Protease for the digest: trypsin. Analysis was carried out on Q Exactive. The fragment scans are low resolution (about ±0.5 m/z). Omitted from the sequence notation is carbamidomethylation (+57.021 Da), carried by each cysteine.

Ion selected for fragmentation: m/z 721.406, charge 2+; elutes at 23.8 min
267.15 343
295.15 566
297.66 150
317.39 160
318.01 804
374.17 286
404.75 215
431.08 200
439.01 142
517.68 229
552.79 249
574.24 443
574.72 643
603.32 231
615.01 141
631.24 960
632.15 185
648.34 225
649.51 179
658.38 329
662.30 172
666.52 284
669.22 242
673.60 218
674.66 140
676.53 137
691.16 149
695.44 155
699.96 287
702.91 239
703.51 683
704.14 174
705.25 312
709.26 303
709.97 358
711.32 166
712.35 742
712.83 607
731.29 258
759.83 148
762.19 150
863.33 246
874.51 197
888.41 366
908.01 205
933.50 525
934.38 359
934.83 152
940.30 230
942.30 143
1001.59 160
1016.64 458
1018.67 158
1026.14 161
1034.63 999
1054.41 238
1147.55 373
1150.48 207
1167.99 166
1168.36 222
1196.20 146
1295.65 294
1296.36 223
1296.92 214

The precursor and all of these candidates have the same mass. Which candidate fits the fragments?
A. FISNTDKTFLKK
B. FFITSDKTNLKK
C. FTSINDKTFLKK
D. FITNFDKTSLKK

Answer: B
Match counts for b and y ions: 4 for A, 14 for B, 4 for C and 5 for D.

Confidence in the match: 99%
Explained peaks: [(267.15, "a2"), (295.15, "b2"), (517.68, "y9++"), (574.72, "y10++"), (603.32, "y5"), (648.34, "b11++ or y11++"), (711.32, "b6"), (712.35, "prec-H2O++"), (731.29, "y6"), (933.50, "y8"), (934.38, "y8 iso1"), (940.30, "b8"), (1034.63, "y9"), (1054.41, "b9"), (1147.55, "y10"), (1150.48, "b10-NH3"), (1295.65, "b11")]